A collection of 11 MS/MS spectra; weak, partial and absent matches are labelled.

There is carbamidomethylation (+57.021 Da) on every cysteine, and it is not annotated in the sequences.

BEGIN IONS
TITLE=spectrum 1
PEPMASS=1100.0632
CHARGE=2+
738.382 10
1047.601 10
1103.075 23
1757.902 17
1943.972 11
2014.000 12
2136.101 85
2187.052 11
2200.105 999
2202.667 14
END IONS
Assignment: VPPASVFEGHM[Oxidation]LLSGLEPFR
Confidence in the match: low
Interpreted peaks: no ion series assigned

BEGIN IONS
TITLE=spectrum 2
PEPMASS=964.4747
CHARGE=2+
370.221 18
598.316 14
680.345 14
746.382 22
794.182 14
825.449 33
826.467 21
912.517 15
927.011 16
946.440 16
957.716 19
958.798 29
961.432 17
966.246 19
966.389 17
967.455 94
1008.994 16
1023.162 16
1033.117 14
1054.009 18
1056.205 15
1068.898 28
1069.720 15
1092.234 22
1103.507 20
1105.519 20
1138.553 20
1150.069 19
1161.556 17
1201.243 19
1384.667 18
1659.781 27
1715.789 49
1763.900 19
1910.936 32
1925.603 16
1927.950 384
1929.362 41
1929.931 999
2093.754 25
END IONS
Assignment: LVQEGAQVAAM[Oxidation]DLYEFK
Confidence in the match: fairly high
Interpreted peaks: {"961.432": "y7", "1103.507": "y9", "1715.789": "y15", "598.316": "b6", "825.449": "b8", "1927.950": "precursor"}

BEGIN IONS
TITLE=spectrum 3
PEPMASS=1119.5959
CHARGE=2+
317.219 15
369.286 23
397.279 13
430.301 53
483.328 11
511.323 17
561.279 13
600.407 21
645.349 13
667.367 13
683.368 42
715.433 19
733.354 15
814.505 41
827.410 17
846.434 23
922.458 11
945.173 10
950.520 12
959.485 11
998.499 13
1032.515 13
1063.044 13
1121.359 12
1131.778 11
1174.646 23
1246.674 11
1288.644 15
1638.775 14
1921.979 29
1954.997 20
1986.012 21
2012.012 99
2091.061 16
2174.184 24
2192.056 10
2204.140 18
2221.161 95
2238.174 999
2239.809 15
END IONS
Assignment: IIGINGDYFANM[Oxidation]VVDAVLAVK
Confidence in the match: high
Protein: T-complex protein 1 subunit alpha (Tcp1, P11983); Protein's organism: Mus musculus
Interpreted peaks: {"317.219": "y3", "430.301": "y4", "600.407": "y6", "715.433": "y7", "814.505": "y8", "1174.646": "y11", "1954.997": "y18", "2012.012": "y19", "1063.044": "y20++", "397.279": "b4", "511.323": "b5", "683.368": "b7", "846.434": "b8", "1638.775": "b15", "1921.979": "b18", "827.410": "y15-NH3++", "369.286": "a4", "483.328": "a5", "2238.174": "precursor"}

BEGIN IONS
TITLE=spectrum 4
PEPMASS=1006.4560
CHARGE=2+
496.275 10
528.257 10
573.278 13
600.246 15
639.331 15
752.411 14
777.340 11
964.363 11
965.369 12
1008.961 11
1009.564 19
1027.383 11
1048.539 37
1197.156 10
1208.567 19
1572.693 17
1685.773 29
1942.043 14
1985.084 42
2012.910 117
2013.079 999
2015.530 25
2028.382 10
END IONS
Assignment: YYLCGFCPAELFTNTR
Confidence in the match: fairly high
Protein: Luc7-like protein 3 (Luc7l3, Q5SUF2); Protein's organism: Mus musculus
Interpreted peaks: {"1048.539": "y9", "1208.567": "y10", "1572.693": "y13", "1685.773": "y14", "600.246": "b4", "964.363": "b7", "965.369": "b7 13C"}

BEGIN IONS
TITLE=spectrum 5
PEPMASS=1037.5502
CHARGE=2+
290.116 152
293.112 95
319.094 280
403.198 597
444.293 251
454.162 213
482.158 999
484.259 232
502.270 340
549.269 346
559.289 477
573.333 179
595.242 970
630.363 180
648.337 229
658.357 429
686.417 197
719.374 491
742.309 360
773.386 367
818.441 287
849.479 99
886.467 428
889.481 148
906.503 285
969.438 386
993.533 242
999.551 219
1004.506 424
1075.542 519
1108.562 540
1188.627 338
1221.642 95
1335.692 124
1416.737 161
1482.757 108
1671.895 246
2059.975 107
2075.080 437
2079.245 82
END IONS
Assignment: FKWWGLQNKVENFIHK
Confidence in the match: fairly high
Protein: Phosphatidylinositol transfer protein alpha isoform (Pitpna, P53810); Protein's organism: Mus musculus
Interpreted peaks: {"658.357": "y5", "886.467": "y7", "648.337": "b4", "818.441": "b6", "1188.627": "b9", "1416.737": "b11"}

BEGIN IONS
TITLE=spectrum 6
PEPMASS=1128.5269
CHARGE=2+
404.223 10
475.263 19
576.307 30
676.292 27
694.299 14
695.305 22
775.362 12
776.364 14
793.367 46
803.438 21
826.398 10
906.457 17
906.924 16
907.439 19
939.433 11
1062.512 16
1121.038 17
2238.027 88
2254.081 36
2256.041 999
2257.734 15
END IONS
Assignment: AGDTVSYVICQDGSNLTATQR
Confidence in the match: fairly high
Protein: DNA polymerase alpha catalytic subunit (Pola1, P33609); Protein's organism: Mus musculus
Interpreted peaks: {"404.223": "y3", "475.263": "y4", "576.307": "y5", "803.438": "y7", "1062.512": "y10", "906.924": "y16++", "694.299": "b7", "793.367": "b8", "906.457": "b9", "676.292": "b7-H2O", "775.362": "b8-H2O", "2256.041": "precursor"}

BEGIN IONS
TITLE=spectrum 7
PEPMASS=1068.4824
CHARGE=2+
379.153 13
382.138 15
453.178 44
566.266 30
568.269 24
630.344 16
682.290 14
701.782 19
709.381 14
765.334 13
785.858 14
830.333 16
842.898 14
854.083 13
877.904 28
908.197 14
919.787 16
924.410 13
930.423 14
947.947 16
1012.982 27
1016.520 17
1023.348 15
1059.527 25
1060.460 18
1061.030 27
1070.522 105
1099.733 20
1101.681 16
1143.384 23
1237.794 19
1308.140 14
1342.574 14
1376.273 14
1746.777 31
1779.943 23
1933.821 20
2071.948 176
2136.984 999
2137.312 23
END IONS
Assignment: AM[Oxidation]YAIDLM[Oxidation]LNWDNHPDGK
Confidence in the match: low
Interpreted peaks: {"1342.574": "y11", "785.858": "y13++", "877.904": "y15++", "382.138": "b3", "453.178": "b4", "566.266": "b5"}

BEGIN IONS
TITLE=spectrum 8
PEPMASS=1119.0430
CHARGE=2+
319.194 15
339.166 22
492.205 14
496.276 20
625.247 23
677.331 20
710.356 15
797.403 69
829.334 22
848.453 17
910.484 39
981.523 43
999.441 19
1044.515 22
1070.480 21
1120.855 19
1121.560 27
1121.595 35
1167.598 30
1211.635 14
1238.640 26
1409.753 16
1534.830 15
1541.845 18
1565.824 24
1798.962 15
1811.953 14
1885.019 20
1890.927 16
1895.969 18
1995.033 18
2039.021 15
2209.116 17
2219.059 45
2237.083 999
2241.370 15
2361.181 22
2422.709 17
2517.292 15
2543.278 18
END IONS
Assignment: GTSTYDGFGLAWAISDYIATK
Confidence in the match: fairly high
Protein: DNA mismatch repair protein Msh2 (Msh2, P43247); Protein's organism: Mus musculus
Interpreted peaks: {"319.194": "y3", "797.403": "y7", "910.484": "y8", "981.523": "y9", "1167.598": "y10", "1238.640": "y11", "1890.927": "y17", "625.247": "b6", "829.334": "b8", "999.441": "b10", "1070.480": "b11", "492.205": "b5-H2O", "2237.083": "precursor"}

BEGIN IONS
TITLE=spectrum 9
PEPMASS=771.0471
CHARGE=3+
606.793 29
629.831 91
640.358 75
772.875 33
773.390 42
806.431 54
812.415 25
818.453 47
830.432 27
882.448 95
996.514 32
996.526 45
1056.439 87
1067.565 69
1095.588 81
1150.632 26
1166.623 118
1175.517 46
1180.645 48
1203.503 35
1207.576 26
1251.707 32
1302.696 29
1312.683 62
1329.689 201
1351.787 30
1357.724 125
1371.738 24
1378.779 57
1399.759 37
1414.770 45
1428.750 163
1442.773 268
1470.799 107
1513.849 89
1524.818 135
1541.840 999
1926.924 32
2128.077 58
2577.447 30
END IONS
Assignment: AEAM[Oxidation]SGHIDQFLIATFM[Oxidation]QLR
Confidence in the match: low
Interpreted peaks: {"882.448": "y7", "806.431": "y13++", "1056.439": "b10", "1203.503": "b11", "818.453": "y7-CH4SO", "1175.517": "a11"}

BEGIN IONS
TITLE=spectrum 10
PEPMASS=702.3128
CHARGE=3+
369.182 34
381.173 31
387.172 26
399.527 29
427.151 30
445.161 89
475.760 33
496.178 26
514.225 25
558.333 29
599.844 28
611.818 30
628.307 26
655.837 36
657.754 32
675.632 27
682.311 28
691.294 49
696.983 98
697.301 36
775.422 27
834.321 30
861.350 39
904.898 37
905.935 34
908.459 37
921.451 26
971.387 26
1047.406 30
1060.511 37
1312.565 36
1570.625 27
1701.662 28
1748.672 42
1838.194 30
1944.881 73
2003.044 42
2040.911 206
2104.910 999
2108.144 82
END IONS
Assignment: CHFCQSINHM[Oxidation]VASCPLK
Confidence in the match: fairly high
Protein: Protein lin-28 homolog A (Lin28a, Q8K3Y3); Protein's organism: Mus musculus
Interpreted peaks: {"921.451": "y8", "1944.881": "y16", "445.161": "b3", "1047.406": "b8", "1748.672": "b14", "427.151": "b3-H2O", "1570.625": "b13-H2O", "971.387": "b16-NH3++", "2104.910": "precursor"}

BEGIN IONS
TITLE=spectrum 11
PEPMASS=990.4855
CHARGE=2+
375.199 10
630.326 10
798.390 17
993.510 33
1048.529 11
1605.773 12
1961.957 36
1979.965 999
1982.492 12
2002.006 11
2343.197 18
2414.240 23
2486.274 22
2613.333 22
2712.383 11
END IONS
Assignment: FINWFSHHLSNFQFR
Confidence in the match: low
Interpreted peaks: {"798.390": "y6", "1048.529": "y8", "1605.773": "y12", "375.199": "b3", "1979.965": "precursor"}

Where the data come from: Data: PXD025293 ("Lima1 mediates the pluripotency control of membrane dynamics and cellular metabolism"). The sample comes from Mus musculus. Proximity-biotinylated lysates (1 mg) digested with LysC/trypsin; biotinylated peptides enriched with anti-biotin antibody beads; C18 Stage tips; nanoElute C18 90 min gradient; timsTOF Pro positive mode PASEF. Digest: trypsin. The data come from timsTOF Pro. These are deconvoluted peaks, so an ion of higher charge, the precursor included, can appear at its 1+ m/z.